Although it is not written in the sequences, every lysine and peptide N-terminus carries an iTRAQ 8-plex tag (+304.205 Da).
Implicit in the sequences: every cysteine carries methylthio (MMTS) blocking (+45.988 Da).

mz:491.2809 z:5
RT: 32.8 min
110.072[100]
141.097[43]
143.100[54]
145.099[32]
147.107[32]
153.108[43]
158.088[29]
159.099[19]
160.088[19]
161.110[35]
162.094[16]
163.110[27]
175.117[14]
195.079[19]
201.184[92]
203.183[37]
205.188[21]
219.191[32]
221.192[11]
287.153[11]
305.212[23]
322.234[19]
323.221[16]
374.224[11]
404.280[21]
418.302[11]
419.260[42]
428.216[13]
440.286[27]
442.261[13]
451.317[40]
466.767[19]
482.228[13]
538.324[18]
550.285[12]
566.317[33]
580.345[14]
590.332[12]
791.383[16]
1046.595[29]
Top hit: RLVSDGNINSDRIQEK
Posterior probability: 90%
Modifications: only the fixed ones
Formula: C89[13C]14H178N32[15N]2O34
Calculated monoisotopic mass: 2451.3655 Da
Precursor error: +1.1 ppm
Explained intensity: 11%
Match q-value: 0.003
From protein: Spectrin beta chain, non-erythrocytic 1 (SPTBN1, Q01082)
Position in protein: 1234-1249
Organism: Homo sapiens
Measured neutral mass: 2451.368 Da
Residues the ladder does not order: R1-N7, S10-E15
Marked peaks:
305.212	whole tag
451.317	y1
580.345	b8(2+)
590.332	y7(2+)
1046.595	b7

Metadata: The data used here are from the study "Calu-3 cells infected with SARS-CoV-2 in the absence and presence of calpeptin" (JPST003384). Sample origin: Homo sapiens. Conditions of this sample: strain: Calu-3; material: cells. Digestion of the proteins employed trypsin. Instrument for these spectra: TripleTOF 5600.